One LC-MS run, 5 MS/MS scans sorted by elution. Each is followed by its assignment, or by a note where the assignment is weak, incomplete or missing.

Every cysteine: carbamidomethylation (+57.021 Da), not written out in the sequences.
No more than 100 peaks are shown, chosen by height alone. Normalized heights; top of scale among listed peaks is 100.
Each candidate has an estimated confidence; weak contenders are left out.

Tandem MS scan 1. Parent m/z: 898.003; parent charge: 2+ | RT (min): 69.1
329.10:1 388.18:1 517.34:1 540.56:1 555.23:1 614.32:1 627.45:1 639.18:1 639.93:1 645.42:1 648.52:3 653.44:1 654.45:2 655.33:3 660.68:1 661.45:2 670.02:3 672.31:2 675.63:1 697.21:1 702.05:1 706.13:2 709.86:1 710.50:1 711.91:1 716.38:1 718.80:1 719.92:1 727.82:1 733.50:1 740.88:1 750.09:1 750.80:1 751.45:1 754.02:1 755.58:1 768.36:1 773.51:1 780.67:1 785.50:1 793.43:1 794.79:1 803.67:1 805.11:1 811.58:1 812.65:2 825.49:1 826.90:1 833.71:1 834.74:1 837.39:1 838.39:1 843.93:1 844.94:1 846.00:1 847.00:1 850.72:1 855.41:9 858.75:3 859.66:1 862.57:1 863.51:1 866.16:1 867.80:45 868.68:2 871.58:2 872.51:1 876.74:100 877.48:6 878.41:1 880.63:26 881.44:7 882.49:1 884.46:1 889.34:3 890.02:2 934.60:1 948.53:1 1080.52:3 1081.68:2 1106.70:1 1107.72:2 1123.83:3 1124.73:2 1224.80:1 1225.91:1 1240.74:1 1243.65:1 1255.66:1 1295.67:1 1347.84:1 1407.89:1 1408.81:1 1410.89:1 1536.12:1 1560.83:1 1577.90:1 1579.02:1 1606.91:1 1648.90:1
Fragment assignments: nothing assigned
Likeliest peptide: unidentified

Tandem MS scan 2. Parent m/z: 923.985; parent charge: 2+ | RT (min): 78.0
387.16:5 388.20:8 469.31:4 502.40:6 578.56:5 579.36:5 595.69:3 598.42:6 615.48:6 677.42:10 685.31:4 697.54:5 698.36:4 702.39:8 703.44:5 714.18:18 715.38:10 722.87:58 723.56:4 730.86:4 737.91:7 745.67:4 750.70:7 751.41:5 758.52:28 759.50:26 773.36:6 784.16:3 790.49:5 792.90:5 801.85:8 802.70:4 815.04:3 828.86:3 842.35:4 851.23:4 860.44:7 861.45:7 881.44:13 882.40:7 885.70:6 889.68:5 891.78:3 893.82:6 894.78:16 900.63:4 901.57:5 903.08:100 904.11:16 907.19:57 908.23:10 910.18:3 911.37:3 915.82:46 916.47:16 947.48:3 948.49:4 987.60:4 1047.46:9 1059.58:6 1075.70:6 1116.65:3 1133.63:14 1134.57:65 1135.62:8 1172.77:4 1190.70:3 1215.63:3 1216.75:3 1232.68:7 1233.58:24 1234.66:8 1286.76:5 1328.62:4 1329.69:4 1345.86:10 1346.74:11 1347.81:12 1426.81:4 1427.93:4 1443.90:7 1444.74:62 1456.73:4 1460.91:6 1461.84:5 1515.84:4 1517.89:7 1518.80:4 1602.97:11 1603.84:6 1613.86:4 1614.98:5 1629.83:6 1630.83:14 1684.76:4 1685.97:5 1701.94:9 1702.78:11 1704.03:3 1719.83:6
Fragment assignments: nothing assigned
Likeliest peptide: no peptide assigned

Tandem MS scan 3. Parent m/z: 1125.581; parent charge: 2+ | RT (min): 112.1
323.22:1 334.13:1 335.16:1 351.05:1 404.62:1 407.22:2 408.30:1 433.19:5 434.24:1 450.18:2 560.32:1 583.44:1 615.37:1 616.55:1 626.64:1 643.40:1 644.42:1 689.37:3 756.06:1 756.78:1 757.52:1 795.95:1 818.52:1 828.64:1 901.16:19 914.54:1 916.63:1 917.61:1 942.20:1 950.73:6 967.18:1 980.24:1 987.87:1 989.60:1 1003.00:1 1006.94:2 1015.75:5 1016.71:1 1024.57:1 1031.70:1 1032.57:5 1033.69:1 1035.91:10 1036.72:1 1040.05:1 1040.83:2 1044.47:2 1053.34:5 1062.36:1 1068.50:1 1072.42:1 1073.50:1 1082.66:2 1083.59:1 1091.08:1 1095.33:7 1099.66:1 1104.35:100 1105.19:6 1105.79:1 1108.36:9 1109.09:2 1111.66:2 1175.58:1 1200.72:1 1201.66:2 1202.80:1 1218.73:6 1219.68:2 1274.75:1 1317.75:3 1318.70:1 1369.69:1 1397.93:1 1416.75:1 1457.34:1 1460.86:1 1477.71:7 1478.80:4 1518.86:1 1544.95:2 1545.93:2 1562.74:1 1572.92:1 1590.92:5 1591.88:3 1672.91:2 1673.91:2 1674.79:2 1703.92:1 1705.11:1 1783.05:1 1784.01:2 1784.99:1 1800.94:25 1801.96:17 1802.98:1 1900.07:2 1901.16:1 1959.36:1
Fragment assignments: y6 (689.37), y12 (1317.75), y13 +C (1477.71), y14 +I (1590.92), y16 +PI (1800.94), y16++ (901.16), y17++ +V (950.73), y19++ +GI (1035.91), b4 (450.18), b4-NH3 (433.19), b4-NH3 M+1 (434.24), y12 M+1 (1318.70), y13 M+1 (1478.80), y14 M+1 (1591.88), y16 M+1 (1801.96)
Likeliest peptide: (carb)-HGIVPIICVGETLEEREAGK
How sure: probable
Other candidates: -
Chemical formula: C96H160N28O32S
Bonds covered: 7 of 19
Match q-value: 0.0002

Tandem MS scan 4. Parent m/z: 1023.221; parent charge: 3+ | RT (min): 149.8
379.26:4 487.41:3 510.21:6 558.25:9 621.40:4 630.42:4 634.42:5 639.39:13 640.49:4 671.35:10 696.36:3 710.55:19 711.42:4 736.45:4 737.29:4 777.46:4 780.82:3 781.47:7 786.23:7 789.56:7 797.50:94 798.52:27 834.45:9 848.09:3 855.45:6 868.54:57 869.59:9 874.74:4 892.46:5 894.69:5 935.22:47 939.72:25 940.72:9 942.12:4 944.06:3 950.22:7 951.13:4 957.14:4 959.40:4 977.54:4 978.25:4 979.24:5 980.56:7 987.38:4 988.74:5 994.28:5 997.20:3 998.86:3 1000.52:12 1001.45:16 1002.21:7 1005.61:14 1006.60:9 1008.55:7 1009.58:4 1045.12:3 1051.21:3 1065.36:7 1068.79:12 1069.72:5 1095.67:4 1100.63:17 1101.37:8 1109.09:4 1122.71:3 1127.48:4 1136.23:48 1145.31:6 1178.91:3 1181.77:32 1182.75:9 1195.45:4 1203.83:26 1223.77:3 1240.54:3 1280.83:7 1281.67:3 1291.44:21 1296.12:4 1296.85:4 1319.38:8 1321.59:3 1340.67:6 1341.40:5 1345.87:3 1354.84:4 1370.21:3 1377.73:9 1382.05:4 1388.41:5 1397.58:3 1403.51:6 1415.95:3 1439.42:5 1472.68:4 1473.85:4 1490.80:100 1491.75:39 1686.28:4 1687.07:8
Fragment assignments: y4 (487.41), y7 +PNV (797.50), y8 +A (868.54), y9 +A (939.72), y10 +E (1068.79), y11 +I (1181.77), y12 +V (1280.83), y15++ +PVT (789.56), y19++ (988.74), b6 (630.42), b7 +F (777.46), b9 +AE (977.54), b13 (1377.73), b14 +I (1490.80), b16 +PV (1687.07), b19++ +TVI (1000.52), b21++ +EA (1100.63), b22++ +A (1136.23), b25++ +PNV (1291.44), b18-H2O++ (935.22), y7 M+1 (798.52), y8 M+1 (869.59), y9 M+1 (940.72), y10 M+1 (1069.72), y11 M+1 (1182.75), y12 M+1 (1281.67), b14 M+1 (1491.75)
Likeliest peptide: IGMTQVFAEN(deam)GDLIPVTVIEAAPNVVLQK
How sure: confident
Other candidates: -
Chemical formula: C138H227N33O43S
Bonds covered: 14 of 28

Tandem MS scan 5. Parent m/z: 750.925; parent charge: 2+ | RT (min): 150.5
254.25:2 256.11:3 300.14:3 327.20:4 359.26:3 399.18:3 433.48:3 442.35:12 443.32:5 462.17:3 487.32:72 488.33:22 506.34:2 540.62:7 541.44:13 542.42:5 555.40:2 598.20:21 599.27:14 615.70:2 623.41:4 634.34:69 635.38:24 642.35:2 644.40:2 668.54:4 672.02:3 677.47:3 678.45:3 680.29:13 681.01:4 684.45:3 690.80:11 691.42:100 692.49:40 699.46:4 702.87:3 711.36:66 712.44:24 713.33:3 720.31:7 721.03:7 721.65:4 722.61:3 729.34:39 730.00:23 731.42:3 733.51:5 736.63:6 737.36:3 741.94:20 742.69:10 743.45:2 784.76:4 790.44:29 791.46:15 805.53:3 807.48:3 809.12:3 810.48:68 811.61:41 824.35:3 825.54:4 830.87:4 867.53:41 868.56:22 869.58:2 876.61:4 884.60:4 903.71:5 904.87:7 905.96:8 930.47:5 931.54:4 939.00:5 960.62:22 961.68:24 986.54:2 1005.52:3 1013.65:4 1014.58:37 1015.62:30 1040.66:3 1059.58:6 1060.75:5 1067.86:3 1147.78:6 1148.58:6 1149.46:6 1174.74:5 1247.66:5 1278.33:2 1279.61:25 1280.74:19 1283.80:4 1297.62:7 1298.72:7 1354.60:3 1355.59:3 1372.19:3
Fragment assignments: y5 (487.32), y6 +F (634.34), y7 +G (691.42), y8 +V (790.44), y10 +GL (960.62), y11 +V (1059.58), y12 +D (1174.74), y14++ +LA (680.29), b2 +(carb)-VL (256.11), b3 +A (327.20), b4 +D (442.35), b5 +V (541.44), b6 +G (598.20), b7 +L (711.36), b8 +V (810.48), b9 +G (867.53), b10 +F (1014.58), a10 (986.54), precursor-H2O++ (741.94), precursor-NH3++ (742.69), y5 M+1 (488.33), b5 M+1 (542.42), y6 M+1 (635.38), y7 M+1 (692.49), b7 M+1 (712.44), y8 M+1 (791.46), b8 M+1 (811.61), b9 M+1 (868.56), b10 M+1 (1015.62), y11 M+1 (1060.75)
Likeliest peptide: (carb)-VLADVGLVGFPSVGK
How sure: probable
Other candidates: -
Chemical formula: C69H113N17O20
Bonds covered: 10 of 14
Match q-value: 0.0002

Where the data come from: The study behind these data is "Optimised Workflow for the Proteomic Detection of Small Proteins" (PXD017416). Sample species: Bacillus subtilis subsp. subtilis str. 168. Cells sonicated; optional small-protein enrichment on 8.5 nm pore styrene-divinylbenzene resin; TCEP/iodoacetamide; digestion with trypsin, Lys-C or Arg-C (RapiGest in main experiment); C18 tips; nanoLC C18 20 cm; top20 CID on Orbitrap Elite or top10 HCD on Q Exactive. Experimental condition: strain: 168 trp+; material: cells; extract: Lys-C digest; method: LTQ Orbitrap Elite, CID. Proteins were proteolysed with trypsin. Fragmentation: CID. Low-resolution MS/MS; allow 0.5 m/z on fragment masses.